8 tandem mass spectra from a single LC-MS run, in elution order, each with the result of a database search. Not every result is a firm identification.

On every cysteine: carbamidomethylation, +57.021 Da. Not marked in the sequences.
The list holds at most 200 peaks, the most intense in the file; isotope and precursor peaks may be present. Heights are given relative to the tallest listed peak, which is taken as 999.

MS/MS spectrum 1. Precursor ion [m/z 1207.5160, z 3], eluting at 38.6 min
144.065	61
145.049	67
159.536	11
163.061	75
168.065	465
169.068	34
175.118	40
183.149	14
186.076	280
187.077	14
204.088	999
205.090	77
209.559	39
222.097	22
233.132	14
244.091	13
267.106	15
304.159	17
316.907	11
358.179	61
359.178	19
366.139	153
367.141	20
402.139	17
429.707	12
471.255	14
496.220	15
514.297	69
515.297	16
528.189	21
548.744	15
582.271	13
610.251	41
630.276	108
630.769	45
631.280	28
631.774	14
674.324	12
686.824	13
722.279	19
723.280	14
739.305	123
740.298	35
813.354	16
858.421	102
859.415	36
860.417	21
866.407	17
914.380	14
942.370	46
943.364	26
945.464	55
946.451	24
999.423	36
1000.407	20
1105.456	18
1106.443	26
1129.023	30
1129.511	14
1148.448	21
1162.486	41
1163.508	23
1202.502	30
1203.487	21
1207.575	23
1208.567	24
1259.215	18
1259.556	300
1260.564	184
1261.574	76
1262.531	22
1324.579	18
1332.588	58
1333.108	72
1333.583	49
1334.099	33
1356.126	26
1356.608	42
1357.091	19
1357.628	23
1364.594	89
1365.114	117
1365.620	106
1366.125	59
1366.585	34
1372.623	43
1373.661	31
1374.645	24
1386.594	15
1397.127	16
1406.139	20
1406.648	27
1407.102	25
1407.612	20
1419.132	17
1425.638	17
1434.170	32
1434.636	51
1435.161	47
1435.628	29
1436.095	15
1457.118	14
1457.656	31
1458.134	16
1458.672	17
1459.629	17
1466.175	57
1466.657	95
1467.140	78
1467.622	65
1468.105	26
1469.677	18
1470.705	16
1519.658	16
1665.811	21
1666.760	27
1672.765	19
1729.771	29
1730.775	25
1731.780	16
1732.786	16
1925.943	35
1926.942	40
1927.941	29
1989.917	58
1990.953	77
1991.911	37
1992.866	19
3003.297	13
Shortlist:
- N[Glycan:HexNAc2Hex3]ETQHEPYPLM[Oxidation]LPGCSPSCPLER 0.90
Mass error: -0.0 ppm | Protein: Prostatic acid phosphatase (ACP3, P15309) | Residues whose order the peaks leave open: N1-E2, T3-H5, P7-Y8, P17-S18, P20-L21
Labelled peaks: 175.118 is y1, 304.159 is y2, 514.297 is y4, 674.324 is y5, 858.421 is y7, 429.707 is y7 2+, 945.464 is y8, 1105.456 is y9, 1162.486 is y10, 1259.556 is y11, 630.276 is y11 2+, 1372.623 is y12, 686.824 is y12 2+, 1519.658 is y13, 1989.917 is y17, 244.091 is b2, 610.251 is b5, 739.305 is b6, 999.423 is b8, 548.744 is b9 2+, 1356.608 is b11, 1469.677 is b12, 1665.811 is y15-CH4SO, 722.279 is b6-NH3, 144.065 is ox HexNAc fragment, 168.065 is ox HexNAc-2H2O, 186.076 is ox HexNAc-H2O, 204.088 is ox HexNAc, 366.139 is ox HexHexNAc, 528.189 is ox Hex2HexNAc, 1364.594 is Y0 2+, 1466.175 is Y1 2+, 1729.771 is Y4 2+, 267.106 is internal HE, 358.179 is internal PLM[Oxidation], 471.255 is internal PYPL, 169.068 is ox HexNAc-2H2O isotope, 187.077 is ox HexNAc-H2O isotope, 205.090 is ox HexNAc isotope, 367.141 is ox HexHexNAc isotope, 515.297 is y4 isotope, 723.280 is b6-NH3 isotope, 1260.564 is y11 isotope, 1261.574 is y11 2nd isotope

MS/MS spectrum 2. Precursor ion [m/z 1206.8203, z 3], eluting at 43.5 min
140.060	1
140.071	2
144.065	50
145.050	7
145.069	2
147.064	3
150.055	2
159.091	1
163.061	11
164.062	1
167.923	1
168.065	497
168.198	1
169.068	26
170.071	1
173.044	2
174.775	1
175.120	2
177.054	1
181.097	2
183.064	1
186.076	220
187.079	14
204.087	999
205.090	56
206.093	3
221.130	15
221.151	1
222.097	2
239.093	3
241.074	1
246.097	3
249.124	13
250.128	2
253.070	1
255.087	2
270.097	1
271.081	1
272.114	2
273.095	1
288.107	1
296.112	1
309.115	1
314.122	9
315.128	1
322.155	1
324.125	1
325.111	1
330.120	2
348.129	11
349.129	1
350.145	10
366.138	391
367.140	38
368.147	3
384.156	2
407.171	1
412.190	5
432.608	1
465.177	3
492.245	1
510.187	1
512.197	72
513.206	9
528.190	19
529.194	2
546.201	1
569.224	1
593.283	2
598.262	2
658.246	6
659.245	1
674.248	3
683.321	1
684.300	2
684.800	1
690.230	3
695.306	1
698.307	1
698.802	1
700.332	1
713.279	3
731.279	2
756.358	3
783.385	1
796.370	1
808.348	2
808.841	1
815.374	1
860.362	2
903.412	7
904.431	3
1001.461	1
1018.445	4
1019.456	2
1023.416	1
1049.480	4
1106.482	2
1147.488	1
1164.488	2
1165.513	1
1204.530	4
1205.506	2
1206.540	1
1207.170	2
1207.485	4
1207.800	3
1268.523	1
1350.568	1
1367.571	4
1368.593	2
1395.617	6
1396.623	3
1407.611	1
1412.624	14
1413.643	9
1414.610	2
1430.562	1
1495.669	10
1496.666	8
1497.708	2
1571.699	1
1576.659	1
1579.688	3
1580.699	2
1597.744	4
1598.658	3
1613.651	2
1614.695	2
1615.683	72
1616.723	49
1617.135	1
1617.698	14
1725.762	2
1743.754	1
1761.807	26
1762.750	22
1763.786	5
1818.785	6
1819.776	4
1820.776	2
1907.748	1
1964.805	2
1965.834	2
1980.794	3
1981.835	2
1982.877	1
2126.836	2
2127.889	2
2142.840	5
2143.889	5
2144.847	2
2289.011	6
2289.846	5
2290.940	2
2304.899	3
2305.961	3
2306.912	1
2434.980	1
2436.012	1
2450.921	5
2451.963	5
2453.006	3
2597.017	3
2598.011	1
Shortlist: not identified

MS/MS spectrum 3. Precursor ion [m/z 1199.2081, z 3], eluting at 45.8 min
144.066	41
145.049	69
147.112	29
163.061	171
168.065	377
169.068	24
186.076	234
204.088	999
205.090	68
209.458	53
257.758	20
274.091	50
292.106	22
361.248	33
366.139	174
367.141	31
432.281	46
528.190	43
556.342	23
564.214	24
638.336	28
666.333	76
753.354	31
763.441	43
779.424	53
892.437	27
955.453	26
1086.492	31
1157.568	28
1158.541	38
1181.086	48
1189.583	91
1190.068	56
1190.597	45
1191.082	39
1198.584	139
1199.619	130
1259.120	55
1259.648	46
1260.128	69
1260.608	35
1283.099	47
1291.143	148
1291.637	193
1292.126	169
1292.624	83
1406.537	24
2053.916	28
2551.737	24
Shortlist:
- LAGTWHSMAMATNNISLM[Oxidation]ATLK carrying about 1216 Da of N-glycan of unsettled composition, taking the precursor as the M+1 isotope peak 0.90
Labelled peaks: 147.112 is y1, 361.248 is y3, 432.281 is y4, 779.424 is y7, 666.333 is b6, 753.354 is b7, 955.453 is b9, 1086.492 is b10, 638.336 is y12-NH3 2+, 144.066 is ox HexNAc fragment, 168.065 is ox HexNAc-2H2O, 186.076 is ox HexNAc-H2O, 204.088 is ox HexNAc, 366.139 is ox HexHexNAc, 528.190 is ox Hex2HexNAc, 1189.583 is Y0 2+, 1291.143 is Y1 2+, 169.068 is ox HexNAc-2H2O isotope, 205.090 is ox HexNAc isotope, 367.141 is ox HexHexNAc isotope, 1291.637 is Y1 2+ isotope

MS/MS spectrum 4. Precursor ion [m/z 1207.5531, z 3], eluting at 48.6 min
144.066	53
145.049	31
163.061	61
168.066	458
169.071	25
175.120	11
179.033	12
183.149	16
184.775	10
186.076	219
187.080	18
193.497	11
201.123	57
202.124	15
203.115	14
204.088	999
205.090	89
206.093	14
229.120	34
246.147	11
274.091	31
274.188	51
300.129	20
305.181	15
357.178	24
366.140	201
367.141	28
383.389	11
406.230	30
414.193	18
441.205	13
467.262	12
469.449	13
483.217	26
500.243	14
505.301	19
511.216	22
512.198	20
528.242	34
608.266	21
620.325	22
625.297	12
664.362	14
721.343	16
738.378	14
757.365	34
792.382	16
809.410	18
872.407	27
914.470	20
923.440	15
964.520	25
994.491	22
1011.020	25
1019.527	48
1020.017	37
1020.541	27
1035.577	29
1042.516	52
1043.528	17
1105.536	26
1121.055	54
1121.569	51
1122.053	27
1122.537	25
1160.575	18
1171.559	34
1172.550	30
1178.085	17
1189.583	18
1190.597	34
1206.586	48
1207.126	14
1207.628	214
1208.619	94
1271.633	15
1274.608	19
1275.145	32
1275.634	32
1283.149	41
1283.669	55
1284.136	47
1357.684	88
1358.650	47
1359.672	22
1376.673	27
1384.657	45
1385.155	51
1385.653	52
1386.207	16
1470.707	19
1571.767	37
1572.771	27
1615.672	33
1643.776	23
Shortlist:
- DLQGNPIANATISVEGIDHDVTSAK, glycosylated (about 1054 Da of glycan, composition uncertain), taking the precursor as the M+1 isotope peak 0.90
Labelled peaks: 305.181 is y3, 406.230 is y4, 505.301 is y5, 620.325 is y6, 872.407 is y8, 1042.516 is y10, 1171.559 is y11, 1357.684 is y13, 1571.767 is y15, 914.470 is y18 2+, 1019.527 is y20 2+, 229.120 is b2, 357.178 is b3, 414.193 is b4, 528.242 is b5, 625.297 is b6, 738.378 is b7, 809.410 is b8, 923.440 is b9, 994.491 is b10, 1011.020 is y20-NH3 2+, 1160.575 is y23-NH3 2+, 511.216 is b5-NH3, 608.266 is b6-NH3, 721.343 is b7-NH3, 792.382 is b8-NH3, 1190.597 is b12-H2O, 1122.537 is b22-NH3 2+, 201.123 is a2, 500.243 is a5, 144.066 is ox HexNAc fragment, 168.066 is ox HexNAc-2H2O, 186.076 is ox HexNAc-H2O, 204.088 is ox HexNAc, 366.140 is ox HexHexNAc, 1283.149 is Y0 2+, 1384.657 is Y1 2+, 300.129 is internal QGN, 467.262 is internal PIANA, 169.071 is ox HexNAc-2H2O isotope, 187.080 is ox HexNAc-H2O isotope, 202.124 is a2 isotope, 205.090 is ox HexNAc isotope, 206.093 is ox HexNAc 2nd isotope, 367.141 is ox HexHexNAc isotope, 1043.528 is y10 isotope, 1385.155 is Y1 2+ isotope, 1385.653 is Y1 2+ 2nd isotope, 1572.771 is y15 isotope

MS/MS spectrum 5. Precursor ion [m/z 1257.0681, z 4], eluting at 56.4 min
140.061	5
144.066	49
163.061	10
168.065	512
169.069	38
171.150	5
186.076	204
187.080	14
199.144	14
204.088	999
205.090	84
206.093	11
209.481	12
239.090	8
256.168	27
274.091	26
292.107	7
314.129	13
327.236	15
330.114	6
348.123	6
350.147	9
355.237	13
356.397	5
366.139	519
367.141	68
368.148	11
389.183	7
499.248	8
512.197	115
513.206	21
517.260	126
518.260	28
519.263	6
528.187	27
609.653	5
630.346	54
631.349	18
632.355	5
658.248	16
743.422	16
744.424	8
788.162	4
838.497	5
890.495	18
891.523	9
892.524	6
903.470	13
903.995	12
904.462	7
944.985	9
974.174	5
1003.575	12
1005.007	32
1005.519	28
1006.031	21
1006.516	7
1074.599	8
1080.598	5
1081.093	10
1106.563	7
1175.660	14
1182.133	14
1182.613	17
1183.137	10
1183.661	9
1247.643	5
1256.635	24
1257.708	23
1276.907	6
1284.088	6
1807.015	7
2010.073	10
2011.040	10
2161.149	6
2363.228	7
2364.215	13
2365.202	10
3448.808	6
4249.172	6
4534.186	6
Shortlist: unknown

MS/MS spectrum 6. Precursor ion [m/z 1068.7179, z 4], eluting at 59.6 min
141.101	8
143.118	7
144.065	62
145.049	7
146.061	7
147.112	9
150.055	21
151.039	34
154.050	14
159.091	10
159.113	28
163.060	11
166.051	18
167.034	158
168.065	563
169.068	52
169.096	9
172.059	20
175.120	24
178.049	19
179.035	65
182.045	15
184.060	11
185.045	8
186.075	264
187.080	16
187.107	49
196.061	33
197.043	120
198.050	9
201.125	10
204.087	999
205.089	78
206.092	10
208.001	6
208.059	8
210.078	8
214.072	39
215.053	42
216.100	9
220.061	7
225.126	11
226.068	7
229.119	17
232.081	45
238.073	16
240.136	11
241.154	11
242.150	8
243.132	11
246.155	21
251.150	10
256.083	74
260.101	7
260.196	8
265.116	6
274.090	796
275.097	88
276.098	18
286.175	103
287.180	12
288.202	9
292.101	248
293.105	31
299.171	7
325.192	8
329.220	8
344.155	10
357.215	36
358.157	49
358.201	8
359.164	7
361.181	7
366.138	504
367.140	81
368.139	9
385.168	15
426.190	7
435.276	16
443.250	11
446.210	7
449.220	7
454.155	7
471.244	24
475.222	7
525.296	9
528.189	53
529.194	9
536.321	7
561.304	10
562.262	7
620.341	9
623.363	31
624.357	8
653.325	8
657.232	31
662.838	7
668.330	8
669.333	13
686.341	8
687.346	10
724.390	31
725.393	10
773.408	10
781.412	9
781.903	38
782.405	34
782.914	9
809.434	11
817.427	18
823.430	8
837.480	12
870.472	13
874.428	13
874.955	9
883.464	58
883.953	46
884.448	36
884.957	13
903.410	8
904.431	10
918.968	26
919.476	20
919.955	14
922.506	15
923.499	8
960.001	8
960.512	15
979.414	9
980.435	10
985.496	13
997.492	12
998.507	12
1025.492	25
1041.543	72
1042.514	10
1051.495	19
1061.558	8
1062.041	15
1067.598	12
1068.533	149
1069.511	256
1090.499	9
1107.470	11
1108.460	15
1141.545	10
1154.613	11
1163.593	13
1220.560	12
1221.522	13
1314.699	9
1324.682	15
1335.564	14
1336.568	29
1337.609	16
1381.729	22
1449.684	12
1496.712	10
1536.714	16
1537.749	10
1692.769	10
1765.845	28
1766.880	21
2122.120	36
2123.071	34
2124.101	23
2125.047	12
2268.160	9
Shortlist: unknown

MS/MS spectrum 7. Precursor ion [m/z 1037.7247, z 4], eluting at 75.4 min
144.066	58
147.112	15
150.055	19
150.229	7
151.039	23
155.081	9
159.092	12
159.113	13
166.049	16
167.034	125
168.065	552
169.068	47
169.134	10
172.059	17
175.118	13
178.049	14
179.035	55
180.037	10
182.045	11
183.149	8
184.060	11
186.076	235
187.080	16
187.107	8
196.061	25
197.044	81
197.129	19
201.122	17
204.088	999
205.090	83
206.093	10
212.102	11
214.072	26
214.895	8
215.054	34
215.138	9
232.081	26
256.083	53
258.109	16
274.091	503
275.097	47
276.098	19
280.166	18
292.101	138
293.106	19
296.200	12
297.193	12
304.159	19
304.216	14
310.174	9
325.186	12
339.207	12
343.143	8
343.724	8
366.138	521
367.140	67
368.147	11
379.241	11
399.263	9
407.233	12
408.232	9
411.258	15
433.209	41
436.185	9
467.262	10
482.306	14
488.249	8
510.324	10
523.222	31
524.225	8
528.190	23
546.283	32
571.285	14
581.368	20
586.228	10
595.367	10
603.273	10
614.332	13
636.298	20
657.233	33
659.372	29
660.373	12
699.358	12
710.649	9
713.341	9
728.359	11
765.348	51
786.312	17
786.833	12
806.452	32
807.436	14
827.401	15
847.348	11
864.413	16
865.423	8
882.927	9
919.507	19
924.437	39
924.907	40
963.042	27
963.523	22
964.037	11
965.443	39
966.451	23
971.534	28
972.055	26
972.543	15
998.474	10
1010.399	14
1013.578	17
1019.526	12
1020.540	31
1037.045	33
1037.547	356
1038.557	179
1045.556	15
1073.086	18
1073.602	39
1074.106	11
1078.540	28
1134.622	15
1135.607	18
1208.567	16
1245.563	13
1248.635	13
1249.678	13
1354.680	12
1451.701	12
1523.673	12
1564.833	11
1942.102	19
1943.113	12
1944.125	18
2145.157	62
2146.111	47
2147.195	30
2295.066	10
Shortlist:
- VPVTLALN[Glycan:HexNAc4Hex5NeuAc2]NTLFLIEER at M+1 0.90
Protein: Aminopeptidase N (ANPEP, P15144) | Residues whose order the peaks leave open: V1-P2, T4-A6, N9-T10
Labelled peaks: 175.118 is y1, 304.159 is y2, 433.209 is y3, 546.283 is y4, 659.372 is y5, 806.452 is y6, 919.507 is y7, 1134.622 is y9, 1248.635 is y10, 197.129 is b2, 296.200 is b3, 581.368 is b6, 379.241 is b4-H2O, 169.134 is a2, 144.066 is ox HexNAc fragment, 168.065 is ox HexNAc-2H2O, 186.076 is ox HexNAc-H2O, 204.088 is ox HexNAc, 274.091 is ox NeuAc-H2O, 292.101 is ox NeuAc, 366.138 is ox HexHexNAc, 528.190 is ox Hex2HexNAc, 657.233 is ox HexHexNAcNeuAc, 1073.086 is Y1 2+, 1942.102 is Y0, 2145.157 is Y1, 201.122 is internal VT, 215.138 is internal TL, 399.263 is internal TLAL, 411.258 is internal PVTL, 169.068 is ox HexNAc-2H2O isotope, 187.080 is ox HexNAc-H2O isotope, 205.090 is ox HexNAc isotope, 206.093 is ox HexNAc 2nd isotope, 275.097 is ox NeuAc-H2O isotope, 276.098 is ox NeuAc-H2O 2nd isotope, 293.106 is ox NeuAc isotope, 367.140 is ox HexHexNAc isotope, 660.373 is y5 isotope, 1943.113 is Y0 isotope, 1944.125 is Y0 2nd isotope

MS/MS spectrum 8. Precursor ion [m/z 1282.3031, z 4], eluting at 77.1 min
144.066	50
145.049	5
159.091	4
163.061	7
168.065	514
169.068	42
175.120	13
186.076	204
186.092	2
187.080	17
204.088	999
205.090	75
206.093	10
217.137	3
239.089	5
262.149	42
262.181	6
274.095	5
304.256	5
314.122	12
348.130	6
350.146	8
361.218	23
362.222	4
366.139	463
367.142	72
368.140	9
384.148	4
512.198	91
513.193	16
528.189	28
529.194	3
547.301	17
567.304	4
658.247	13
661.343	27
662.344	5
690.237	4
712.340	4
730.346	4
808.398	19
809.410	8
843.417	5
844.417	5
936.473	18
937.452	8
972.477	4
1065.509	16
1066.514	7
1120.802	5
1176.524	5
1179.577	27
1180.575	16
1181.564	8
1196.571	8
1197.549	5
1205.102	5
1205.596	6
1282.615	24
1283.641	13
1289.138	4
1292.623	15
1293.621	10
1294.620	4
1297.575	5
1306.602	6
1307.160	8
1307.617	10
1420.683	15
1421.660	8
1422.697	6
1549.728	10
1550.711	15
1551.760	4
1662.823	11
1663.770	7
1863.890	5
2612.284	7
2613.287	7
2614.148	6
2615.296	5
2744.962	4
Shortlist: unknown

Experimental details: Sample organism: Homo sapiens. The study compares the proteome of whole ejaculate with the proteomes of seminal plasma and spermatozoa separated from the same ejaculate. The aim is to judge whether ejaculate can serve as a simple specimen for protein markers of male fertility. Semen came from three healthy normozoospermic fertile donors; each fraction was measured by label-free shotgun proteomics with technical replicate injections. Digestion was done with trypsin. The instrument used was Q Exactive HF.